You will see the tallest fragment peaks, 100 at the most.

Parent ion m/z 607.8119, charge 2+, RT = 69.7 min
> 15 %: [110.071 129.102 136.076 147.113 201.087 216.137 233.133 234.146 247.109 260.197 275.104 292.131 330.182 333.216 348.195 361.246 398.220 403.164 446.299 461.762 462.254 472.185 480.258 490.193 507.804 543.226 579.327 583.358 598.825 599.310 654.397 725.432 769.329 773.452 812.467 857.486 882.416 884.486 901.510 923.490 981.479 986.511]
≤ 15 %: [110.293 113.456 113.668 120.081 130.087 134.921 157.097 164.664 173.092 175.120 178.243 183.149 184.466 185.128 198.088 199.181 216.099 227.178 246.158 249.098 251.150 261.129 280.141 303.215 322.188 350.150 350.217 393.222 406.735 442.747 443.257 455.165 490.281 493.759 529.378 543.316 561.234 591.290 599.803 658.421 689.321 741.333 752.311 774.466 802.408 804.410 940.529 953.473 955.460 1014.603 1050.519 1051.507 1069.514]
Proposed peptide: [Gln->pyro-Glu]-QYQSAAHLVSK (high, 99%)
Molecular formula: C54H83N15O17
Calculated mass: 1213.6091 Da
Precursor error: +0.1 ppm
Protein: 26S proteasome non-ATPase regulatory subunit 3 (rpn-3, Q04908)
Residues: 231-241
Observed mass: 1213.609 Da
Annotation:
* 147.113 = y1 +K
* 234.146 = y2 +S
* 333.216 = y3 +V
* 446.299 = y4 +L
* 583.358 = y5 +H
* 654.397 = y6 +A
* 725.432 = y7 +A
* 812.467 = y8 +S
* 406.735 = y8++
* 940.529 = y9 +Q
* 275.104 = b2 +[Gln->pyro-Glu]-QY
* 403.164 = b3 +Q
* 490.193 = b4 +S
* 561.234 = b5 +A
* 769.329 = b7 +AH
* 882.416 = b8 +L
* 981.479 = b9 +V
* 129.102 = y1-H2O
* 130.087 = y1-NH3
* 216.137 = y2-H2O
* 398.220 = y8-NH3++
* 923.490 = y9-NH3
* 461.762 = y9-H2O++
* 462.254 = y9-NH3++
* 472.185 = b4-H2O
* 543.226 = b5-H2O
* 752.311 = b7-NH3
* 1050.519 = b10-H2O
* 247.109 = a2
* 741.333 = a7
* 599.310 = precursor-NH3++
* 198.088 = int. QS-H2O
* 216.099 = int. QS
* 251.150 = int. HL
* 280.141 = int. AAH
* 292.131 = int. YQ
* 322.188 = int. AHL
* 350.217 = int. HLV
* 110.071 = imm. H
* 136.076 = imm. Y

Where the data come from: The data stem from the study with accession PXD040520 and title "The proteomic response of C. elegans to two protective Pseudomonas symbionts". Sample: Caenorhabditis elegans. Proteins were digested with trypsin. MS/MS on Orbitrap Fusion Lumos, fragmentation by HCD.